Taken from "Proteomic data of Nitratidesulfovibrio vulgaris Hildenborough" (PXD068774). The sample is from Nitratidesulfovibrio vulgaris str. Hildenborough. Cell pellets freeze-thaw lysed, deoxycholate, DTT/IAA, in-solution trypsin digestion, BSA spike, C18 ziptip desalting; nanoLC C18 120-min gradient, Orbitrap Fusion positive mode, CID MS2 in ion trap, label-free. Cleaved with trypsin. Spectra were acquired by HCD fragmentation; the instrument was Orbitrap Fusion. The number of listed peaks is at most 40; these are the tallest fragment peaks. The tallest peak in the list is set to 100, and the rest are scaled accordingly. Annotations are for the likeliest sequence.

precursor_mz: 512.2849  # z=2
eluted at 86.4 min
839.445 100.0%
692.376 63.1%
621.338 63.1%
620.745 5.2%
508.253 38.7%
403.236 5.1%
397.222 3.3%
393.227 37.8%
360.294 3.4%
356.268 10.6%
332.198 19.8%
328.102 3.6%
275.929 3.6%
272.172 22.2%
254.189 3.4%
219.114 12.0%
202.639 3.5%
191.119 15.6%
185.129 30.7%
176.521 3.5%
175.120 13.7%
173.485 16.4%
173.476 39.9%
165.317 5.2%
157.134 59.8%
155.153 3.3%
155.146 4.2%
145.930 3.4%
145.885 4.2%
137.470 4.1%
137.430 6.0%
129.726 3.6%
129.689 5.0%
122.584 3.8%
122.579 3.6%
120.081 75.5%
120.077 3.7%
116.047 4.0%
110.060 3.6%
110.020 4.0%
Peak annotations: 175.120 [y1]; 393.227 [y3]; 508.253 [y4]; 621.338 [y5]; 692.376 [y6]; 839.445 [y7]; 185.129 [b2]; 332.198 [b3]; 403.236 [b4]; 157.134 [a2]; 191.119 [int(FA-CO)]; 219.114 [int(FA)]; 120.081 [imm(F)]
Plausible peptides: {"ALFAIDFAR": "high"}
Chemical formula: C49H74N12O12 | Theoretical neutral mass: 1022.5549 Da | Mass error: +0.3 ppm | Organism: Nitratidesulfovibrio vulgaris | Residues the ladder does not order: A1-L2, F7-A8